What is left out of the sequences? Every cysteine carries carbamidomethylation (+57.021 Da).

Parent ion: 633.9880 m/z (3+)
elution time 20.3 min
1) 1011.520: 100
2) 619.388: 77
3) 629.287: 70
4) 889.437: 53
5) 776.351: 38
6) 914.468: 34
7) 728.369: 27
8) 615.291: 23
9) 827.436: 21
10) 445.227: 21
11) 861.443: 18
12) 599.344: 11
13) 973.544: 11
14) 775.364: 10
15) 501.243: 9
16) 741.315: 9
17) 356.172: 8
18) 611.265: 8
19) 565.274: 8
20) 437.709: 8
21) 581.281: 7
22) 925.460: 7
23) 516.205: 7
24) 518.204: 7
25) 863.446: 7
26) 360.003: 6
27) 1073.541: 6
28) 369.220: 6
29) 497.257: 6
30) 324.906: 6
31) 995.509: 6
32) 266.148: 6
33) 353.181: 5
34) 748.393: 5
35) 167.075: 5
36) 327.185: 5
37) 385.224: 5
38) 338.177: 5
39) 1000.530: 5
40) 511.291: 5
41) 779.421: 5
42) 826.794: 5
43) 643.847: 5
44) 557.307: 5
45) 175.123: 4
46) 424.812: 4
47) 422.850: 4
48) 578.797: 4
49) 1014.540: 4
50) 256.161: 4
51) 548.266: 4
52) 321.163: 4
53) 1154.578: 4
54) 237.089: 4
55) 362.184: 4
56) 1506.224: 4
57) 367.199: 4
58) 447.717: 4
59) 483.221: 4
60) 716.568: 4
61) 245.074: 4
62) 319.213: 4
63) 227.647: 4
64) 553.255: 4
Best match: IDREDFLPSVLNYYR (firm, 99%)
Modified residues: none
Molecular formula: C87H130N22O26
Theoretical neutral mass: 1898.9527 Da
Precursor error: -5.5 ppm
Protein match: ABC-type transport system periplasmic substrate-binding protein (Probable substrateglycerol-3-phosphate) (ugpB, Q9HHQ8)
Residues: 137-151
Taxon: Halobacterium salinarum
Observed mass: 1898.942 Da
Annotation:
  245.074 internal-ED
  338.177 y2
  356.172 y5-17(2+)
  445.227 b7(2+)
  497.257 y8-18(2+)
  501.243 y3
  516.205 internal-DRED
  615.291 y4
  629.287 b5
  728.369 y5
  776.351 b6
  827.436 y6
  861.443 a7
  889.437 b7
  914.468 y7
  1011.520 y8
  1154.578 b10-18

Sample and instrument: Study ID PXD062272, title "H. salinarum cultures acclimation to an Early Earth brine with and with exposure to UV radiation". Species sampled: Halobacterium salinarum NRC-1. The study tests whether acclimation of Halobacterium salinarum to Early Earth and Mars analogue brines changes cell envelope composition and affects how well envelope proteins survive UV irradiation in brine. Cell envelope extracts from control and brine-acclimated cultures were incubated in a chaotropic brine (E2), with or without UV exposure, and their proteins were profiled by LC-MS/MS. Conditions of this sample: strain: NRC-1; material: cell envelope extract; extract: cell envelope proteins, tryptic digest. Digestion enzyme: trypsin. Spectrometer: maXis.